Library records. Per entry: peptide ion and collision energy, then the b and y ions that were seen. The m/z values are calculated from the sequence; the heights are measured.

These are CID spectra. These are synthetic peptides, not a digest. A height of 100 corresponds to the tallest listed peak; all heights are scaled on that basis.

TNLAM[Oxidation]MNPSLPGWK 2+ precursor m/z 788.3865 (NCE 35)
1) 487.2664|100 y4
2) 1089.5067|47 b10
3) 898.4781|12 y8
4) 680.8412|9 y12++
5) 1029.5186|9 y9
6) 1176.5540|7 y10
7) 1429.6603|7 b13
8) 600.3504|6 y5
9) 1247.5912|6 y11
10) 678.2949|4 b6
11) 687.3824|3 y6
12) 976.4227|3 b9
13) 889.3906|3 b8
14) 547.2545|3 b5
15) 588.7806|2 y10++
16) 624.2992|2 y11++
17) 390.2136|2 y3
18) 333.1921|2 y2
19) 400.2191|2 b4
20) 329.1819|2 b3
21) 1360.6752|1 y12
22) 1186.5594|1 b11
23) 515.2629|1 y9++
24) 392.7213|1 y7++
25) 784.4352|1 y7
26) 1243.5809|1 b12
27) 792.3379|1 b7

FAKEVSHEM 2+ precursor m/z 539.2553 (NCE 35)
1) 928.4523|100 b8
2) 279.1009|67 y2
3) 799.4097|48 b7
4) 400.2085|48 b7++
5) 503.1919|35 y4
6) 219.1128|24 b2
7) 366.1551|22 y6++
8) 575.3188|15 b5
9) 930.4349|12 y8
10) 416.1598|10 y3
11) 476.2504|9 b4

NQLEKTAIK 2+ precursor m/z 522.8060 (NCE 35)
1) 802.5033|100 y7
2) 243.1088|42 b2
3) 689.4192|32 y6
4) 898.4993|30 b8
5) 465.7846|19 y8++
6) 785.4152|17 b7
7) 560.3766|17 y5
8) 432.2816|16 y4
9) 356.1928|15 b3
10) 485.2354|14 b4
11) 260.1969|7 y2
12) 331.2340|7 y3
13) 401.7553|4 y7++
14) 714.3781|4 b6
15) 613.3304|3 b5
16) 393.2112|3 b7++
17) 930.5618|2 y8
18) 345.2133|1 y6++
19) 307.1689|1 b5++
20) 147.1128|1 y1
21) 216.6445|1 y4++